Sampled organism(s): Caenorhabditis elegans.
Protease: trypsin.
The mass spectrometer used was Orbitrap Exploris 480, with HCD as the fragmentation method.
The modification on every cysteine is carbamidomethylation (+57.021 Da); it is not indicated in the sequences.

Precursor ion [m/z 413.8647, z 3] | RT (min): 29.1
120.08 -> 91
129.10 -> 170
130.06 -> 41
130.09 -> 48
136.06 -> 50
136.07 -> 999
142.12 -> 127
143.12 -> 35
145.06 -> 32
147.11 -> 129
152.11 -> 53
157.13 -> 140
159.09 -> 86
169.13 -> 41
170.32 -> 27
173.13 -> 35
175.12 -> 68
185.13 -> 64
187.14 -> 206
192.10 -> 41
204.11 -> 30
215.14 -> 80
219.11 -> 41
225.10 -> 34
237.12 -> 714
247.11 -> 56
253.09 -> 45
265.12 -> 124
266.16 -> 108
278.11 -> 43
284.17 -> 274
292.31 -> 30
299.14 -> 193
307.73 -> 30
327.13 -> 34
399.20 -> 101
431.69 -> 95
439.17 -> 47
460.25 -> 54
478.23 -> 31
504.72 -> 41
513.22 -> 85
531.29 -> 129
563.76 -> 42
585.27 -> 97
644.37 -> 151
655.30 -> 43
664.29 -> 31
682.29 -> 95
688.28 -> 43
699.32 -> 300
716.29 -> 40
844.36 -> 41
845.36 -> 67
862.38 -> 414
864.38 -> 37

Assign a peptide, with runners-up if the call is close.
LTYYNWDHK
Chance of being right: 0.99
Lower-ranked matches: none close

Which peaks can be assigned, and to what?
129.10	y1-H2O
130.09	y1-NH3
136.07	Y immonium
147.11	y1
159.09	W immonium
187.14	a2
215.14	b2
225.10	int DH-CO
237.12	int TY-CO
247.11	int TY-H2O
253.09	int DH
265.12	int TY
266.16	y2-H2O
278.11	int YN
284.17	y2
299.14	int YY-CO
327.13	int YY
399.20	y3
431.69	y6 2+
439.17	int WDH
504.72	y7-NH3 2+
513.22	y7 2+
585.27	y4
655.30	b5
682.29	y5-NH3
699.32	y5
845.36	y6-NH3
862.38	y6

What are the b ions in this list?
b2 and b5.

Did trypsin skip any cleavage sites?
None present.

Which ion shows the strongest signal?
The ion at m/z 136.07 is Y immonium, corresponding to the immonium ion of tyrosine.